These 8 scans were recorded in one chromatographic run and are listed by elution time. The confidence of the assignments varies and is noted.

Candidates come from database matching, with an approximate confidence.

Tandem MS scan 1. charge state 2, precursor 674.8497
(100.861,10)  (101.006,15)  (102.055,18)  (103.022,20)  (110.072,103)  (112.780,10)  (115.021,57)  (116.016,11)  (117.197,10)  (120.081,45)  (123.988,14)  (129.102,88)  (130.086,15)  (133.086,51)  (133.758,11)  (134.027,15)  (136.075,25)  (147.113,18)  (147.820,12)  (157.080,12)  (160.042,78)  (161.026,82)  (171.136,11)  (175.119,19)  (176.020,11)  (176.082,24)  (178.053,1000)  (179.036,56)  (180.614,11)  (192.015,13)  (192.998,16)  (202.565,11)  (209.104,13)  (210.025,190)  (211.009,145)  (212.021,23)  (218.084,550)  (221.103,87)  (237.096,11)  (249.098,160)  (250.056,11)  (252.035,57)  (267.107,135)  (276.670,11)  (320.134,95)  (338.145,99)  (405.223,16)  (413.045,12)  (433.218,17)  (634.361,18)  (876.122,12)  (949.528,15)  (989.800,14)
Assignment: none found

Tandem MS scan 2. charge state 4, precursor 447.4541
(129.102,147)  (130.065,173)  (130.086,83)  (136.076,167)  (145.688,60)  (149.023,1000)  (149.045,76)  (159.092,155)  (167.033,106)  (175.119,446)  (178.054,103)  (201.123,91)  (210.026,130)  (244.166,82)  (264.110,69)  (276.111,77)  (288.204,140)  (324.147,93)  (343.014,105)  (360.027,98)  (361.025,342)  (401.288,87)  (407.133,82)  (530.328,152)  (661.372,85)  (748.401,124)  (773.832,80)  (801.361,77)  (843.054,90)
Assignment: unassigned

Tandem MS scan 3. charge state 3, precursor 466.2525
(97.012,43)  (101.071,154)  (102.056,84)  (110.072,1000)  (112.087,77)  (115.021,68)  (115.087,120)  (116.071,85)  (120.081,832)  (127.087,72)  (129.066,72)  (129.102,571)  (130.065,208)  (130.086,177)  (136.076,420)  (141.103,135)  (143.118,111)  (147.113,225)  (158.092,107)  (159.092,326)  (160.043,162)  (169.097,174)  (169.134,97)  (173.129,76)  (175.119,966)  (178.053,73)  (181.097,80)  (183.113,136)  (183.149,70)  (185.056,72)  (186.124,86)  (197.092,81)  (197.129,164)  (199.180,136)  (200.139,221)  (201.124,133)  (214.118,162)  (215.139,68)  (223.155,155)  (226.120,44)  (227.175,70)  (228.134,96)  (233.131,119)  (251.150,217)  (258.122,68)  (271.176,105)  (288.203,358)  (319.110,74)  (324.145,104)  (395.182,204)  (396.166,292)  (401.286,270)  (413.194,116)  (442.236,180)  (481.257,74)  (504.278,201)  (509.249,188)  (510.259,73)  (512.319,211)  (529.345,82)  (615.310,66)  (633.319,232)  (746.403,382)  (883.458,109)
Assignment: VNLWHLEITDR with an M+1 precursor (confidence 90%)
Fragment ions: 102.06 [imm. E]; 110.07 [imm. H]; 112.09 [imm. R-NH3]; 158.09 [y1-NH3]; 159.09 [imm. W]; 175.12 [y1]; 186.12 [a2]; 197.09 [b2-NH3]; 214.12 [b2]; 442.24 [y7 2+]; 504.28 [y4]; 615.31 [y5-H2O]; 633.32 [y5]; 746.40 [y6]; 883.46 [y7]

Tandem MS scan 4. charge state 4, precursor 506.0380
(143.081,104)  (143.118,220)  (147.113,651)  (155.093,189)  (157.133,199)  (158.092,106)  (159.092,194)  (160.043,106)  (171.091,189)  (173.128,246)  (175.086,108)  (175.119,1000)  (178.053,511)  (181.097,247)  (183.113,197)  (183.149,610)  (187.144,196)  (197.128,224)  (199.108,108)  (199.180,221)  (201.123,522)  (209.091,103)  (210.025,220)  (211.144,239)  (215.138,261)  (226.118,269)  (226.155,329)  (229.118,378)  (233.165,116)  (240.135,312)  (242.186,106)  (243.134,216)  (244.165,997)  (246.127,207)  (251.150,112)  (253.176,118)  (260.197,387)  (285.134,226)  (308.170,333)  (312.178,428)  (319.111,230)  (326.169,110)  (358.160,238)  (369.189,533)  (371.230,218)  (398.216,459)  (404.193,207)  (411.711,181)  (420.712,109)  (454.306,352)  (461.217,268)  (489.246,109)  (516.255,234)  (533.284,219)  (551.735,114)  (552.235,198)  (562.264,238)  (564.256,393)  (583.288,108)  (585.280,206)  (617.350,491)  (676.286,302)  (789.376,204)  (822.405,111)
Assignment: EKASSSLHILQPLDIELK (confidence 60%)
Fragment ions: 147.11 [y1]; 240.14 [b2-H2O]; 242.19 [y2-H2O]; 260.20 [y2]; 371.23 [y3-H2O]; 411.71 [b8-H2O 2+]; 420.71 [b8 2+]; 617.35 [y5]; 822.41 [b8-H2O]

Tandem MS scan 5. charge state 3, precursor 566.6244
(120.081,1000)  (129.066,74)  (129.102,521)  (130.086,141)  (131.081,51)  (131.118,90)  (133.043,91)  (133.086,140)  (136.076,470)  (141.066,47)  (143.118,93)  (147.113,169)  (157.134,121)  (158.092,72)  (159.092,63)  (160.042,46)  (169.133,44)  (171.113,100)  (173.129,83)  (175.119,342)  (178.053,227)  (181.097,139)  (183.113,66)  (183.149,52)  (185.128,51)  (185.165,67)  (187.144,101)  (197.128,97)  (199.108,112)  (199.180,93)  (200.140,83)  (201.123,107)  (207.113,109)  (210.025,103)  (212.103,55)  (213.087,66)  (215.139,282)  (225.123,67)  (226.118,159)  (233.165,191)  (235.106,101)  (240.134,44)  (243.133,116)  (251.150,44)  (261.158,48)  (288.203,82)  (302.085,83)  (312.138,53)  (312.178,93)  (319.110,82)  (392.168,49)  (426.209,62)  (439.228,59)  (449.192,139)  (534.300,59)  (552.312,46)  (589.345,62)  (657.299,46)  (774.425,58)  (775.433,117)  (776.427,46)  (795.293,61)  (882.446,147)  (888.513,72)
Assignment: unknown

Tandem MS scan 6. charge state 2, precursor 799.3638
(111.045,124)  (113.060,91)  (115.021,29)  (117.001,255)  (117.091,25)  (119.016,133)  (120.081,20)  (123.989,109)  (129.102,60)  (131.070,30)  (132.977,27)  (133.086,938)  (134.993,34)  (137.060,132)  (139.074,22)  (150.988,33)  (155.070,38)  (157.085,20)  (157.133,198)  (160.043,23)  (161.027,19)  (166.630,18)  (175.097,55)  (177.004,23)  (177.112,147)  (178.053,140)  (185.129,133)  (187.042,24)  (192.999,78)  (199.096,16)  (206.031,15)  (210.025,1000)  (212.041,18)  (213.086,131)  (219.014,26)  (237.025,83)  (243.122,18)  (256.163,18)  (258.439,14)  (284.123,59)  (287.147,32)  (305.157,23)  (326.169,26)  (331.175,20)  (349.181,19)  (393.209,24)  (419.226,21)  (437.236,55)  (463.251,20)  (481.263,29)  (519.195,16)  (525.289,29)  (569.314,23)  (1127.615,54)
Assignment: no reliable match

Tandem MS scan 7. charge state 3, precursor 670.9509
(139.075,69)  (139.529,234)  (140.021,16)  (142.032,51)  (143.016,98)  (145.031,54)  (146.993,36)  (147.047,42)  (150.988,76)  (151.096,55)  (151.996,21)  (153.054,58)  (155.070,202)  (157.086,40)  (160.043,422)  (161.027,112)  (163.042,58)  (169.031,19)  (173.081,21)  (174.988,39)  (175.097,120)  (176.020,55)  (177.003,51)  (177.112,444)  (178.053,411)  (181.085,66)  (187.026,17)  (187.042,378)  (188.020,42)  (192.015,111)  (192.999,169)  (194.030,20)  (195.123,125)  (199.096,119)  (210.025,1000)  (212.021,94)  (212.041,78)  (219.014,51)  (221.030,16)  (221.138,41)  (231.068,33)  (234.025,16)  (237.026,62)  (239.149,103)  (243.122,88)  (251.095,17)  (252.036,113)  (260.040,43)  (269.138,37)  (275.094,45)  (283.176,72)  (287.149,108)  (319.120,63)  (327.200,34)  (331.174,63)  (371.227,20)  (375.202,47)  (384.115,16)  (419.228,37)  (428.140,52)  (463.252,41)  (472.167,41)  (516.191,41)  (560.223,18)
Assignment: not identified

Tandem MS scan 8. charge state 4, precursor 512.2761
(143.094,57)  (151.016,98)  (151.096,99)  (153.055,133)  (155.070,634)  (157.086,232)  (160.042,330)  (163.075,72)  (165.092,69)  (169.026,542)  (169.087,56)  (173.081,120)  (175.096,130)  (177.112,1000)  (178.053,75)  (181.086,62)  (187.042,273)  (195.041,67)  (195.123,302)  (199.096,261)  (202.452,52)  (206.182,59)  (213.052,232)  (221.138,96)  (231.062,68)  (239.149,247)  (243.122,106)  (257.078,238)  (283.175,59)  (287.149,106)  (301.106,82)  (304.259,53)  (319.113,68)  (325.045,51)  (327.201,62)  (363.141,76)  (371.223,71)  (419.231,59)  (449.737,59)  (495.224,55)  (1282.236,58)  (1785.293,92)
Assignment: no peptide assigned

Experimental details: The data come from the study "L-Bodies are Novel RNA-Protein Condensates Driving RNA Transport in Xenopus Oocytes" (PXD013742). The biological material was derived from Xenopus laevis. Conditions of this sample: material: oocyte lysate, cross-linked, size-exclusion void-volume fractions; time: stage II oocyte. enzyme=trypsin. Data were collected on Q Exactive.